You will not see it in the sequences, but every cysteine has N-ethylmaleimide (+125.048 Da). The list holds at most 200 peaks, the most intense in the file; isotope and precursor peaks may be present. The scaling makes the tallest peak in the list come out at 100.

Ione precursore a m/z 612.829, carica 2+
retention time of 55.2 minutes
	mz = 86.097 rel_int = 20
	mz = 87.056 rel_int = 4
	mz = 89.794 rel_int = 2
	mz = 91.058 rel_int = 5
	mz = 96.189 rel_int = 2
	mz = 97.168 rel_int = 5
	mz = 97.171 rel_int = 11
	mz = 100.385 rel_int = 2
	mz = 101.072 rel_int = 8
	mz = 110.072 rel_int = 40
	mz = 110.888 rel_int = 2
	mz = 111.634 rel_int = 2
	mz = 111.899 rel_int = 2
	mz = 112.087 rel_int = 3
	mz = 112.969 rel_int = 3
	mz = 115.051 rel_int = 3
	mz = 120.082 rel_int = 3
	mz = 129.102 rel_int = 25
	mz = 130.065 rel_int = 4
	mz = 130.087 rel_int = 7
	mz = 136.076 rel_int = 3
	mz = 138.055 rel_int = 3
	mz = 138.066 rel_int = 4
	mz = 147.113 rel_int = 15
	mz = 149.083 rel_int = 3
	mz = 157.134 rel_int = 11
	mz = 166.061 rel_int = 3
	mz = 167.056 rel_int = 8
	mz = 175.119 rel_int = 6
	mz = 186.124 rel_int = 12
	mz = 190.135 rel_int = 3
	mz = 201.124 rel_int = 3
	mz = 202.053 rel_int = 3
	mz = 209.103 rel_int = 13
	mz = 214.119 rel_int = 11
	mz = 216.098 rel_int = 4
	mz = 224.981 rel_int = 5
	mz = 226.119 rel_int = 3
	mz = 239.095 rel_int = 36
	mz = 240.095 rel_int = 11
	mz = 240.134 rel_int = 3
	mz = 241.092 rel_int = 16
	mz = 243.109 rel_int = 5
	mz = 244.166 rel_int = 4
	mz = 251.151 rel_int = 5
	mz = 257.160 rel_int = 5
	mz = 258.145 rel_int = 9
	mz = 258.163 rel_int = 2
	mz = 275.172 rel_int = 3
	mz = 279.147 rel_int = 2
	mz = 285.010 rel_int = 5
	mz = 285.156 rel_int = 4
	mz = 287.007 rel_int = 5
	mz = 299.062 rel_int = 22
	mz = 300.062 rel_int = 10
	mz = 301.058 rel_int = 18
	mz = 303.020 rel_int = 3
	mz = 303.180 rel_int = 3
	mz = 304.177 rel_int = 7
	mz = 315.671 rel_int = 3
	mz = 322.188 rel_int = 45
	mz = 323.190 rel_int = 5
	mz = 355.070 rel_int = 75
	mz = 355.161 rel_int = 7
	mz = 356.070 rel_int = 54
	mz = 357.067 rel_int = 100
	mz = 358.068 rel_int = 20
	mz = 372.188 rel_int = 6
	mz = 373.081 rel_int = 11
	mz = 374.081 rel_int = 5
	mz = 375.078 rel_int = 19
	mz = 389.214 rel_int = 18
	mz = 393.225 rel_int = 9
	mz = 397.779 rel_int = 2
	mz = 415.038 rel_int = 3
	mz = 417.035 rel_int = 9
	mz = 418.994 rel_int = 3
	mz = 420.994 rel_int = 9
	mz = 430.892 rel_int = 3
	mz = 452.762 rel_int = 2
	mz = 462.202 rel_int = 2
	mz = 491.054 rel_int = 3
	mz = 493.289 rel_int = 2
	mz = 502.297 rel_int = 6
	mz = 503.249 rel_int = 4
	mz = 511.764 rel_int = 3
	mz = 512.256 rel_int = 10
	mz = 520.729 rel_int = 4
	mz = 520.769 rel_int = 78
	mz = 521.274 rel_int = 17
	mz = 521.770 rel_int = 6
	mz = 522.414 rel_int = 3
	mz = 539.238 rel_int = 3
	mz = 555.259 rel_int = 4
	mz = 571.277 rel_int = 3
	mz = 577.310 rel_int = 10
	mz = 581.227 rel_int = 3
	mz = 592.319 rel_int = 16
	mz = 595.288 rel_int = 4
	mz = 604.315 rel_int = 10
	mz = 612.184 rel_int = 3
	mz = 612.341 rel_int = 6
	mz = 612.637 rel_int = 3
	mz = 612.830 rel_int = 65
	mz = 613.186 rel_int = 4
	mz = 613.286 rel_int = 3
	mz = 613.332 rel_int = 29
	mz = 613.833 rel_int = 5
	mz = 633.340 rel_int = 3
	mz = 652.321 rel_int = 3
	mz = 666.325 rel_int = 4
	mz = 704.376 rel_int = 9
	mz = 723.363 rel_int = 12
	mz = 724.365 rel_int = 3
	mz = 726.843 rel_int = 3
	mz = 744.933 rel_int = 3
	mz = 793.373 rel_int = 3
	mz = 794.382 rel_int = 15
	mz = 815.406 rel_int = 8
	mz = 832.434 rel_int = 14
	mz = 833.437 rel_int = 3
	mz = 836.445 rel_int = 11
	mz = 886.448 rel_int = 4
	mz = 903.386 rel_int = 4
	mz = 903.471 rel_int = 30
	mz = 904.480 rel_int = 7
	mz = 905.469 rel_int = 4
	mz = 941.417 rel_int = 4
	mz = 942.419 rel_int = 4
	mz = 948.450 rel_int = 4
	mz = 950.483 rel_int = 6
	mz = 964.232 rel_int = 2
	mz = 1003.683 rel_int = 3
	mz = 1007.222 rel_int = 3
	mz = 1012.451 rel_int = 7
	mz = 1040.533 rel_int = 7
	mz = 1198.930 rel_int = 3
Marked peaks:
147.113 y1
275.172 y2
389.214 y3
502.297 y4
633.340 y5
704.376 y6
832.434 y7
903.471 y8
1040.533 y9
520.769 y9^2
577.310 y10^2
322.188 b3
393.225 b4
592.319 b6
723.363 b7
836.445 b8
950.483 b9
129.102 y1-18
130.087 y1-17
257.160 y2-18
258.145 y2-17
372.188 y3-17
815.406 y7-17
886.448 y8-17
512.256 y9-17^2
304.177 b3-18
157.134 a2
604.315 parent-17^2
612.830 parent^2
209.103 internal-HA
243.109 internal-NQ
251.151 internal-LH
86.097 imm. L/I
87.056 imm. N
101.072 imm. Q
110.072 imm. H
323.190 b3 iso1
521.274 y9^2 iso1
613.332 parent^2 iso1
613.833 parent^2 iso2
724.365 b7 iso1
833.437 y7 iso1
904.480 y8 iso1
What it could be:
- ALHAQAMINQK | 0.99
Monoisotopic mass: 1223.6445 Da | Intensity explained: 46% | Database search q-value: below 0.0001 | Source protein: Combover, isoform A (cmb, Q9VU76) | Position in protein: 524-534 | Precursor neutral mass: 1223.643 Da | Order taken from the database: none

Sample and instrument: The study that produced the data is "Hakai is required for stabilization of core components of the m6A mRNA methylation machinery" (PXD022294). The sample was prepared from Drosophila melanogaster. Recorded for this sample: strain: S2R+; material: cells; genotype: control knockdown (lacZ dsRNA). Enzyme used for proteolysis: trypsin. Instrument: Q Exactive Plus; fragmentation: HCD.